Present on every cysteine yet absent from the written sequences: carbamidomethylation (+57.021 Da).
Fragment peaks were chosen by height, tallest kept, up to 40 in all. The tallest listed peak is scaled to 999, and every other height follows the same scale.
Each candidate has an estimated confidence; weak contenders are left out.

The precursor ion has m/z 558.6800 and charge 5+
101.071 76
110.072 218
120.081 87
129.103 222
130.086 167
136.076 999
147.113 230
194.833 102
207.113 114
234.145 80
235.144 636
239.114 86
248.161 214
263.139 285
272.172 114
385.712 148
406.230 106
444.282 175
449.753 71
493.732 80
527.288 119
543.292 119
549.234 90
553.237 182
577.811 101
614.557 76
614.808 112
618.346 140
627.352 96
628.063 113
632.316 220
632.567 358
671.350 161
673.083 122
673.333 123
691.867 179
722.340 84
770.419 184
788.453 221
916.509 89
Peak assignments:
147.11  y1 +K
248.16  y2 +T
444.28  y4 +PV
618.35  y6 +SS
788.45  y8 +GL
916.51  y9 +Q
527.29  y10(2+) +H
577.81  y11(2+) +T
627.35  y12(2+) +V
691.87  y13(2+) +E
129.10  y1-H2O
130.09  y1-NH3
449.75  y9-H2O(2+)
235.14  internal VY-CO
239.11  internal TH
263.14  internal VY
101.07  immonium Q
110.07  immonium H
136.08  immonium Y
Sequence: (ac)-ADYEKHKVYACEVTHQGLSSPVTK (prob. 90%)
Mods: acetylation on the N-terminus
Chemical formula: C122H189N33O40S
Theoretical neutral mass: 2788.3490 Da
Precursor error: +5.2 ppm
Backbone bonds with an ion: 10 of 23

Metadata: Material from Homo sapiens was analysed. The sample: material: blood plasma; clinical group: obesity; extract: undepleted plasma digest. Enzyme used for proteolysis: trypsin. For these spectra the fragmentation method was HCD.